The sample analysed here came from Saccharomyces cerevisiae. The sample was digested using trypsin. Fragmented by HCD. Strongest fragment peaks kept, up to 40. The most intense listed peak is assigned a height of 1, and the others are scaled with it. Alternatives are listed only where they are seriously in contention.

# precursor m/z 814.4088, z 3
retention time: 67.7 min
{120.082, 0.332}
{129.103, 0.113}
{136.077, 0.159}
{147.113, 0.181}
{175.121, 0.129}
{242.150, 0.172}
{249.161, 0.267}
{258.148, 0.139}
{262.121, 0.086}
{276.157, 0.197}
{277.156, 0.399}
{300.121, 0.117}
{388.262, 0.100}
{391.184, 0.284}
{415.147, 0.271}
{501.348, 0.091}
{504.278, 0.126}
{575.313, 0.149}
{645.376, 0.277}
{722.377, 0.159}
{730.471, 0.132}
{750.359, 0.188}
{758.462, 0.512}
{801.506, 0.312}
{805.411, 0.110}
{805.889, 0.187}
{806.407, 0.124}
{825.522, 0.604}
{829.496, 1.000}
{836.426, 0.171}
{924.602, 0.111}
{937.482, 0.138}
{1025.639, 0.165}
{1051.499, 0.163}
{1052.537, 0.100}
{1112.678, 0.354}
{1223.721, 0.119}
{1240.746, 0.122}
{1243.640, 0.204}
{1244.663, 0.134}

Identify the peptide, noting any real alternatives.
* FRDILLAPSDDFNTNFAIDEK: 99%

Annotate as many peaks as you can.
120.08 → imm. F
129.10 → y1-18
147.11 → y1
258.15 → y2-18
262.12 → int FN
276.16 → y2
300.12 → int PSD
391.18 → y3
415.15 → int PSDD
575.31 → y5
645.38 → b5
722.38 → y6
730.47 → a6
758.46 → b6
801.51 → a7
829.50 → b7
836.43 → y7
1051.50 → y9
1243.64 → b11

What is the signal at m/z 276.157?
The signal at m/z 276.157 corresponds to y2, namely the last 2 residues (EK), charge 1+.